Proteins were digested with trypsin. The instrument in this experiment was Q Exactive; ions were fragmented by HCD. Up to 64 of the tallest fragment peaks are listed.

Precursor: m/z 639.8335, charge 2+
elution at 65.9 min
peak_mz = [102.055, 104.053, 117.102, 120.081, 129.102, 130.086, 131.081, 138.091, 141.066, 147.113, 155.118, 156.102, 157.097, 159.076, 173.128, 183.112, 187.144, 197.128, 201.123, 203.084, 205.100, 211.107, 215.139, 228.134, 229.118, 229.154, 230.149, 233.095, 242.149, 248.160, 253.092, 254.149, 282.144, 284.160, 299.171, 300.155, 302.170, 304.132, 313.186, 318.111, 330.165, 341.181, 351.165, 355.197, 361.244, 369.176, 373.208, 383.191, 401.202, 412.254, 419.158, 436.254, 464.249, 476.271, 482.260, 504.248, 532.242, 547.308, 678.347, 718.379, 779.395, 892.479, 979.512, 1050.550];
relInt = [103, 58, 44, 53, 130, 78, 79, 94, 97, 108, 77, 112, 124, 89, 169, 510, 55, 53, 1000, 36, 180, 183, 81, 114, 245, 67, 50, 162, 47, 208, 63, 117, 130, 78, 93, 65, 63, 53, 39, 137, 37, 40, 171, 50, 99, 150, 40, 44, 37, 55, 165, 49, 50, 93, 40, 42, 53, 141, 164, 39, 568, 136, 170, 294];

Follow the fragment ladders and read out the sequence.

The precursor ion at m/z 639.8335 carries charge 2+, so its neutral mass is 1277.652 Da.

Stepping through the y ions from the C-terminus, beginning from water plus a proton (19.018):
y1 147.113: +128.095 = K
y2 248.160: +101.047 = T
y3 361.244: +113.084 = L/I
y4 476.271: +115.027 = D
y5 547.308: +71.037 = A
y6 678.347: +131.039 = M
y7 779.395: +101.048 = T
y8 892.479: +113.084 = L/I
y9 979.512: +87.033 = S
y10 1050.550: +71.038 = A
Whole peptide (MH+) minus the last y ion: 228.11 = possibly D + L/I, or E + V, or M + P

Here is the b series, read from the N-terminus and starting from a proton (1.007):
b2 229.118: +228.111 = possibly D + L/I, or E + V, or M + P
b3 300.155: +71.037 = A

What the steps support is {228.111}ASLTMADLTK; they leave the rest open. I and L are not distinguished.

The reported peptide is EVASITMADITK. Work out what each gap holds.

- EV: calculated 228.111, observed 228.111
The whole peptide comes to 1277.654 Da, against 1277.652 measured.

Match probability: 0.99
Labelled peaks: 147.11 = y1 | 248.16 = y2 | 361.24 = y3 | 476.27 = y4 | 547.31 = y5 | 678.35 = y6 | 779.40 = y7 | 892.48 = y8 | 979.51 = y9 | 1050.55 = y10 | 229.12 = b2 | 300.16 = b3 | 129.10 = y1-H2O | 130.09 = y1-NH3 | 230.15 = y2-H2O | 211.11 = b2-H2O | 282.14 = b3-H2O | 369.18 = b4-H2O | 482.26 = b5-H2O | 102.06 = a1 | 201.12 = a2 | 131.08 = internal AS-CO | 141.07 = internal AS-H2O | 159.08 = internal AS | 187.14 = internal IT-CO | 197.13 = internal IT-H2O | 203.08 = internal MA | 205.10 = internal TM-CO | 215.14 = internal IT | 233.10 = internal TM | 284.16 = internal SIT-H2O | 302.17 = internal SIT | 304.13 = internal TMA | 318.11 = internal MAD | 330.17 = internal DIT | 373.21 = internal ASIT | 401.20 = internal ADIT | 419.16 = internal TMAD | 104.05 = imm(M)